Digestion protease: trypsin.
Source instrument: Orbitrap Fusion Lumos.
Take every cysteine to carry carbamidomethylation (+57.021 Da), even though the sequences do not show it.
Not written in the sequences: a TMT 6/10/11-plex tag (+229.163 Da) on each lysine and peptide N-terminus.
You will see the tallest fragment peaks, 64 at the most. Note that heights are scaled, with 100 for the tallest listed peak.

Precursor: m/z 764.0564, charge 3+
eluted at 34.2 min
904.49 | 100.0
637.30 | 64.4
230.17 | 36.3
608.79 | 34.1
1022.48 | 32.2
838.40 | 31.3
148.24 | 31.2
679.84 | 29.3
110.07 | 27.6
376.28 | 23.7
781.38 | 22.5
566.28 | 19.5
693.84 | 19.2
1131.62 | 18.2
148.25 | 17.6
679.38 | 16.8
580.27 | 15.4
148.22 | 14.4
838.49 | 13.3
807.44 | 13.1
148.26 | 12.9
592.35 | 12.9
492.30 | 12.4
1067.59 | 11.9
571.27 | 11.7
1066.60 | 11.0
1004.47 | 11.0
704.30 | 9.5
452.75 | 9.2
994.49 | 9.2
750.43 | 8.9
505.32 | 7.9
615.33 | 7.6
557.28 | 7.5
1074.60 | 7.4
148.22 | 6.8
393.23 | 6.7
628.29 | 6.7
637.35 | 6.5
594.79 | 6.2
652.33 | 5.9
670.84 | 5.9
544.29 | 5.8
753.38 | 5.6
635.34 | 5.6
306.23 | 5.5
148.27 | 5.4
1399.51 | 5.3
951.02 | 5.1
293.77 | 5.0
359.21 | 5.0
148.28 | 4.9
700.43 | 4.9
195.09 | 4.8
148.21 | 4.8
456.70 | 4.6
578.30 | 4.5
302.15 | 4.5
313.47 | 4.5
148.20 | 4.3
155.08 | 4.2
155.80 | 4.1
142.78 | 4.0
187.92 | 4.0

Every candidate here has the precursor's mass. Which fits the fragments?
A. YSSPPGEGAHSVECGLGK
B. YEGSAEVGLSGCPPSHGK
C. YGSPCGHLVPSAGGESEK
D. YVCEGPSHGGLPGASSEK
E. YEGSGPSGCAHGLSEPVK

It's D: YVCEGPSHGGLPGASSEK. Tally of matched b and y ions: 3 for A, 4 for B, 4 for C, 20 for D and 2 for E.

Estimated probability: 99%
Peak annotations: 110.07 = immonium H | 155.08 = internal-GP | 195.09 = internal-HG | 230.17 = cleaved tag | 376.28 = y1 | 393.23 = b1 | 452.75 = y7++ | 492.30 = b2 | 505.32 = y2 | 571.27 = b8-H2O++ | 580.27 = b8++ | 592.35 = y3 | 608.79 = b9++ | 628.29 = b10-H2O++ | 637.30 = b10++ | 652.33 = b3 | 679.38 = y4 | 693.84 = b11++ | 750.43 = y5 | 753.38 = a4 | 781.38 = b4 | 807.44 = y6 | 838.40 = b5 | 904.49 = y7 | 994.49 = a7 | 1004.47 = b7-H2O | 1022.48 = b7 | 1074.60 = y9 | 1131.62 = y10